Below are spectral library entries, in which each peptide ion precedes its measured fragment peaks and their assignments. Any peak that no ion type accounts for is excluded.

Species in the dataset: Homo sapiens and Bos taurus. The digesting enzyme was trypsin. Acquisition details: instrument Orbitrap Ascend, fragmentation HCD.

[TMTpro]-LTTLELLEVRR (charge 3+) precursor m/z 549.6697
158.092|0.117 [y1-NH3]  175.117|1.000 [y1]  215.647|0.350 [y3(2+)]  305.216|0.173 [intact tag]  393.257|0.427 [y6(2+)]
418.298|0.170 [b1]  430.283|0.157 [y3]  542.307|0.217 [y4-NH3]  543.670|0.188 [parent-H2O(3+)]  602.379|0.236 [b3-H2O]
620.389|0.515 [b3]  672.425|0.176 [y5]  733.492|0.233 [b4]  736.948|0.513 [b10(2+)]  768.483|0.252 [y6-NH3]
862.524|0.668 [b5]  897.516|0.148 [y7-NH3]  975.613|0.151 [b6]
Match probability: 99%

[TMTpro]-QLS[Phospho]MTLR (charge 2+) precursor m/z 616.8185
158.091|0.012 [y1-NH3]  175.117|0.065 [y1]  288.200|0.015 [y2]  433.270|0.027 [b1]  520.287|0.014 [y4]
567.830|1.000 [parent-H3PO4(2+)]  702.390|0.011 [y6-H3PO4]  746.415|0.011 [b4-H3PO4]  847.456|0.027 [b5-H3PO4]  960.537|0.018 [b6-H3PO4]
Match probability: 95%

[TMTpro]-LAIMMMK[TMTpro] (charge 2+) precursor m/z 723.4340
305.211|0.499 [intact tag]  390.300|0.264 [a1]  418.295|0.904 [b1]  451.316|1.000 [y1]  489.331|0.724 [b2]
574.418|0.078 [a3]  582.354|0.422 [y2]  602.420|0.651 [b3]  713.398|0.441 [y3]  733.450|0.520 [b4]
844.436|0.715 [y4]  864.498|0.433 [b5]  957.524|0.427 [y5]  995.542|0.272 [b6]  1028.552|0.640 [y6]
Match probability: 90%

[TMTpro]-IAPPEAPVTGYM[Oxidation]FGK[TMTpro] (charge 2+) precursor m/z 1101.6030
305.212|0.182 [intact tag]  390.298|0.215 [a1]  418.294|0.673 [b1]  451.311|0.099 [y1]  461.332|0.042 [a2]
489.330|1.000 [b2]  508.337|0.128 [y2]  586.382|0.054 [b3]  655.407|0.093 [y3]  738.438|0.048 [y4-CH4SO]
802.435|0.041 [y4]  812.469|0.090 [b5]  857.442|0.228 [y13(2+)]  883.516|0.193 [b6]  958.527|0.047 [y6-CH4SO]
1022.517|0.060 [y6]  1093.089|0.071 [parent-NH3(2+)]  1123.570|0.047 [y7]  1124.569|0.063 [y7 M+1]  1319.716|0.178 [y9]
1390.732|0.063 [y10]  1616.840|0.044 [y12]  1649.863|0.209 [y13-CH4SO]  1713.859|0.263 [y13]
Match probability: 99%

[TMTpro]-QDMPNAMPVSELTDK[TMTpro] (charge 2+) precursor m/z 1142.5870
305.214|0.245 [intact tag]  433.270|0.289 [b1]  451.316|0.814 [y1]  548.291|0.910 [b2]  566.338|0.219 [y2]
651.330|0.124 [a3]  667.391|0.268 [y3]  679.339|0.753 [b3]  780.465|0.160 [y4]  890.428|0.174 [b5]
961.469|0.383 [b6]  996.571|0.181 [y6]  1064.513|0.138 [a7]  1092.511|0.972 [b7]  1134.101|0.538 [parent-NH3(2+)]
1174.670|0.122 [y8-H2O]  1192.650|1.000 [y8]  1288.640|0.138 [b9]  1323.686|0.191 [y9]  1605.820|0.554 [y12]
1736.849|0.281 [y13]  1833.856|0.224 [b14]
Match probability: 99%